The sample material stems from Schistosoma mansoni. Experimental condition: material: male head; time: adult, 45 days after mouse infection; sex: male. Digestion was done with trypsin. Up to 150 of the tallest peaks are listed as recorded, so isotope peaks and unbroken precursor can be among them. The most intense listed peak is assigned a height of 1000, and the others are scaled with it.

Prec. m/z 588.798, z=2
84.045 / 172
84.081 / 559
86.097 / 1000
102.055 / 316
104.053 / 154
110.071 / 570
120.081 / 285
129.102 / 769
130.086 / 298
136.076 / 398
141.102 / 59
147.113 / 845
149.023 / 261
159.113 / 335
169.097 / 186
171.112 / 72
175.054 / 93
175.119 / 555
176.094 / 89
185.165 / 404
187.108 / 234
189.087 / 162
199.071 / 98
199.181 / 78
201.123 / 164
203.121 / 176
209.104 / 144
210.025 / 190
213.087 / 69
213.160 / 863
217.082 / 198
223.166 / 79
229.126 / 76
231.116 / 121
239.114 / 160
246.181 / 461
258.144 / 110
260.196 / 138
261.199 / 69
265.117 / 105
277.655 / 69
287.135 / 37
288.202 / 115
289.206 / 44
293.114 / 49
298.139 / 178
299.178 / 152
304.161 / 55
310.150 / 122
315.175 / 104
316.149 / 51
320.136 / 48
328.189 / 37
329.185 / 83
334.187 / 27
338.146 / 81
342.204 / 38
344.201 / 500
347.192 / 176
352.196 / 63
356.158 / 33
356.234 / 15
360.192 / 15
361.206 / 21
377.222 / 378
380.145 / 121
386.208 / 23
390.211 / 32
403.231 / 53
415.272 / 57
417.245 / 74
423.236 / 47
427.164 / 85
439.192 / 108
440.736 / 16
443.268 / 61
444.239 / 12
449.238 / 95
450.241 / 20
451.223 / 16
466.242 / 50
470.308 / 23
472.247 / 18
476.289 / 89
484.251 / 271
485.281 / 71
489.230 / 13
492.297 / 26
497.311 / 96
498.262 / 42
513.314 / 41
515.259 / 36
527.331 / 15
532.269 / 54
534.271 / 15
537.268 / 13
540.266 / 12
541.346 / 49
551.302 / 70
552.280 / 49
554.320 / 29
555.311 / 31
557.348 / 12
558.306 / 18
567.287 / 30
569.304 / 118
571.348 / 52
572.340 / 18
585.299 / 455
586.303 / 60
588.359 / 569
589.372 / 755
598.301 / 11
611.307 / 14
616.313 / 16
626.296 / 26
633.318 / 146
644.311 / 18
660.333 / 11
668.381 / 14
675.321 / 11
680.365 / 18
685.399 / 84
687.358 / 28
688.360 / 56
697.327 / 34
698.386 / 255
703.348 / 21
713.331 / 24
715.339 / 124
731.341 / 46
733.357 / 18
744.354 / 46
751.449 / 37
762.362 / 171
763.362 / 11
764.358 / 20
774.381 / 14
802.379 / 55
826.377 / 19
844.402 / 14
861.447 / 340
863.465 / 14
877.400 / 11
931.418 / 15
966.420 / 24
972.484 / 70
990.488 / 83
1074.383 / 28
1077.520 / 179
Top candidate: VSEYITHAEK
ID confidence: 99%
Other candidates: nothing close
Modifications: none; Formula: C52H81N13O18; Bonds covered: 9 of 9; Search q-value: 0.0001; Taxon: Schistosoma mansoni
Assignments: 84.045 (Imm-E-H2O) | 84.081 (Imm-K-NH3) | 86.097 (Imm-L/I) | 102.055 (Imm-E) | 110.071 (Imm-H) | 129.102 (y1-H2O) | 130.086 (y1-NH3) | 136.076 (Imm-Y) | 147.113 (y1) | 159.113 (a2) | 169.097 (b2-H2O) | 187.108 (b2) | 258.144 (y2-H2O) | 298.139 (b3-H2O) | 310.150 (internal THA) | 316.149 (b3) | 320.136 (internal HAE-H2O) | 329.185 (y3-H2O) | 334.187 (internal ITH-H2O) | 338.146 (internal HAE) | 347.192 (y3) | 352.196 (internal ITH) | 380.145 (internal SEY) | 423.236 (internal ITHA) | 439.192 (internal THAE) | 451.223 (b8^2+) | 466.242 (y4-H2O) | 484.251 (y4) | 515.259 (internal YITH) | 567.287 (y5-H2O) | 585.299 (y5) | 586.303 (y5 isotope) | 698.386 (y6) | 861.447 (y7) | 972.484 (y8-H2O) | 990.488 (y8) | 1077.520 (y9)